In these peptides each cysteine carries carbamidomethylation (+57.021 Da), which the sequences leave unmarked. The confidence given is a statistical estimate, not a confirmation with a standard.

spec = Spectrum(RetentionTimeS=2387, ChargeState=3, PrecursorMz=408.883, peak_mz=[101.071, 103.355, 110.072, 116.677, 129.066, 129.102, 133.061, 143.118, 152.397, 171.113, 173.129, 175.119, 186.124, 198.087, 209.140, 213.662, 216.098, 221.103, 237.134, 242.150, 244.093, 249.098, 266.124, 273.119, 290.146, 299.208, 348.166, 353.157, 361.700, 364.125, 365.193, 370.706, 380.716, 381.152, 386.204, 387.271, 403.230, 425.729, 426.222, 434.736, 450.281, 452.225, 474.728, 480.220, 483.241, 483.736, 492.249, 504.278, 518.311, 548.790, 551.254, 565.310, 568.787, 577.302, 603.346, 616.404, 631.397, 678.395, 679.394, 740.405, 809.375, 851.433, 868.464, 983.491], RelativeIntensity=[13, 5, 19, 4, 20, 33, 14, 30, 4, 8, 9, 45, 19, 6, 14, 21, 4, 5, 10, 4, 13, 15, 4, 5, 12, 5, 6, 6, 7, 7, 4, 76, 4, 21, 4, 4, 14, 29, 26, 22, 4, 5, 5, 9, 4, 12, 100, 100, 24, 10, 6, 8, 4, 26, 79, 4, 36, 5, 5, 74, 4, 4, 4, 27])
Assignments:
| m/z | ion |
|---|---|
| 492.249 | y8++ |
| 129.102 | y1-H2O |
| 983.491 | y8 |
| 577.302 | y10++ |
| 129.066 | b2 |
| 101.071 | a2 |
| 290.146 | y5++ |
| 483.736 | y8-NH3++ |
| 548.790 | y9++ |
| 480.220 | y4 |
| 568.787 | y10-NH3++ |
| 242.150 | b3 |
Proposed sequence: AGILQYVAN[Deamidated]M[Oxidation]K (confidence 0.35); another sequence or form (confidence 0.65)
Neutral mass: 1223.627 Da

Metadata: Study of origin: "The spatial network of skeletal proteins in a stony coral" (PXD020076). Derived from Stylophora pistillata. Sample conditions: material: skeleton (cleaned skeletal powder); treatment: BS3 cross-linking; extract: EDTA-soluble skeletal organic matrix. The enzyme used for digestion was trypsin. Measurements were performed with Q Exactive HF as the instrument.